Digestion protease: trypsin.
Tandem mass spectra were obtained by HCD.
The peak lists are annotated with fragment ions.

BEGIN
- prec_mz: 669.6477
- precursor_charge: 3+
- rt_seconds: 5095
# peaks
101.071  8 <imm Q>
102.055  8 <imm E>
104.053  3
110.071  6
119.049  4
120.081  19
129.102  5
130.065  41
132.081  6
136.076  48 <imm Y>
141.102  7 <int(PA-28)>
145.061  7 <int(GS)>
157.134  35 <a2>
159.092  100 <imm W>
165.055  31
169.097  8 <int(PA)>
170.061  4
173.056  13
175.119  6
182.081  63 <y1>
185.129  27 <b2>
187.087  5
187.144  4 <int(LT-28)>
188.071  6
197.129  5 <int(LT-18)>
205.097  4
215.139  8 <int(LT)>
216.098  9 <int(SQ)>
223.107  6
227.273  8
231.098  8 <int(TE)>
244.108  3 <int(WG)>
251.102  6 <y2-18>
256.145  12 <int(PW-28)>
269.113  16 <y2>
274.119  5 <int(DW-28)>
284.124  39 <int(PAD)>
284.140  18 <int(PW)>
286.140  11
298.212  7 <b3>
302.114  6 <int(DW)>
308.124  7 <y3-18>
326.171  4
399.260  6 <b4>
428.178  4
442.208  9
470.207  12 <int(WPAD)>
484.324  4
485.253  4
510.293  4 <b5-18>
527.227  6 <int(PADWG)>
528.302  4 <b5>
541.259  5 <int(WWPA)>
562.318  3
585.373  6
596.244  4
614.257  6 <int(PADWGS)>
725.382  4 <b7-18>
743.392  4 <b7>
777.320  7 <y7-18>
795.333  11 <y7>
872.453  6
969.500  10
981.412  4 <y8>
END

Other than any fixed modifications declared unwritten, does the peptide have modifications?
No, none to report.

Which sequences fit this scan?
{"ALLTESQPWWPADWGSY": "99%"}

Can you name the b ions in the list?
b2, b3, b4, b5 and b7.